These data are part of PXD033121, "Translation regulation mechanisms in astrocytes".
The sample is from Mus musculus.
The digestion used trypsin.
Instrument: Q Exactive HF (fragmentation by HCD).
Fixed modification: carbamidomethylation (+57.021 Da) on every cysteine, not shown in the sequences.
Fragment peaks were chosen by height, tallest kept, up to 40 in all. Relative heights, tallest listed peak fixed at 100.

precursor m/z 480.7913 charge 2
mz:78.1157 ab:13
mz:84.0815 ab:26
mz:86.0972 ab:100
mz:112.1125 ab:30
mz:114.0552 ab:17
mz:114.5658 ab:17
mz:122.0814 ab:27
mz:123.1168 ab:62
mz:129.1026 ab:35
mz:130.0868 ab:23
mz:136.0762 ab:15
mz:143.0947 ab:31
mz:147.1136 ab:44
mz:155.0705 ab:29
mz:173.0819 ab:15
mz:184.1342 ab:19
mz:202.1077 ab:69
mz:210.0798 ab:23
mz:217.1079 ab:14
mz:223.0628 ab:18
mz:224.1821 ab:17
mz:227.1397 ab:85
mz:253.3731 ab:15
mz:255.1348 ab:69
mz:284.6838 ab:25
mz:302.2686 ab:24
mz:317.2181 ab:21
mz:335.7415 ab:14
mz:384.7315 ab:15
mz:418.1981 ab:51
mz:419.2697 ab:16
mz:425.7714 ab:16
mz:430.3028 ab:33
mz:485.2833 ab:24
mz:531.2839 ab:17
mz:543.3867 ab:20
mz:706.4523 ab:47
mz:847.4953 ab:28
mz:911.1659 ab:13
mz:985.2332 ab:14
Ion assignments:
immonium L/I 86.10
a2 227.14
b2 255.13
b3 418.20
y6 706.45
y1 147.11
y1-H2O 129.10
y4 430.30
a1 112.11
immonium K-NH3 84.08
y1-NH3 130.09
y3 317.22
y5 543.39
b4 531.28
immonium Y 136.08
Shortlist: {"(+26.02)-LDYILGLK": "80%", "anything else": "20%"}
Neutral mass: 959.568 Da